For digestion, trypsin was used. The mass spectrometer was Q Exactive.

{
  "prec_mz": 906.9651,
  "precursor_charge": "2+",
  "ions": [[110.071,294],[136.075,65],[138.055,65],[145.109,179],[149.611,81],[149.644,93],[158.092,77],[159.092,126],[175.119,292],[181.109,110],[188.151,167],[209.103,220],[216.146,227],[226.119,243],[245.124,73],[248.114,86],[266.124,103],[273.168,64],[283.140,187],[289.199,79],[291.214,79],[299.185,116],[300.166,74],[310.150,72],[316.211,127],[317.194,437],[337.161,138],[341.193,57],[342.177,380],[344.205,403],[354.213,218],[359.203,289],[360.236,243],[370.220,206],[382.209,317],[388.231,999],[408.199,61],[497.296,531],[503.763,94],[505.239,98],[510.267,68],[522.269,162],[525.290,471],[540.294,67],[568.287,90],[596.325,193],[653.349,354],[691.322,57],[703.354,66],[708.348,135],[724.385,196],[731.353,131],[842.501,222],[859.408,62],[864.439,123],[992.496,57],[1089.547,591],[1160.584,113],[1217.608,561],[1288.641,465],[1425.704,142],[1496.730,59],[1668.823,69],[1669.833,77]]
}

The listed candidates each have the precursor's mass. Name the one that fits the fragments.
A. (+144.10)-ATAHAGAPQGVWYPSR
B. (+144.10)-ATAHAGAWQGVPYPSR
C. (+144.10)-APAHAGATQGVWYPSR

The peptide is (+144.10)-ATAHAGAPQGVWYPSR (A). Per candidate, the matched b and y ions number 20 for A, 16 for B and 8 for C.

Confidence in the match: very high
Peak annotations: b3 at 388.231 | y9 at 1089.547 | y11 at 1217.608 | a4 at 497.296 | b4 at 525.290 | y12 at 1288.641 | b2 at 317.194 | y3-NH3 at 342.177 | b6 at 653.349 | int(PQGV) at 382.209 | immonium H at 110.071 | y1 at 175.119 | y3 at 359.203 | int(PQ) at 226.119 | a3 at 360.236 | b1 at 216.146 | int(AH) at 209.103 | b3-H2O at 370.220 | b7 at 724.385 | b5 at 596.325 | int(PQG) at 283.140 | whole tag at 145.109 | a1 at 188.151 | y4 at 522.269 | y13 at 1425.704 | int(AHAG) at 337.161 | y5 at 708.348 | int(PQGVWY) at 731.353 | immonium W at 159.092 | y7 at 864.439 | b2-H2O at 299.185 | y10 at 1160.584 | int(AH-CO) at 181.109 | int(HAG) at 266.124 | y4-NH3 at 505.239 | b10(2+) at 503.763 | int(PQGVW) at 568.287 | a2 at 289.199 | y1-NH3 at 158.092 | y2-NH3 at 245.124 | int(TAH) at 310.150 | immonium Y at 136.075 | y14 at 1496.730 | y3-H2O at 341.193 | y5-NH3 at 691.322 | y8 at 992.496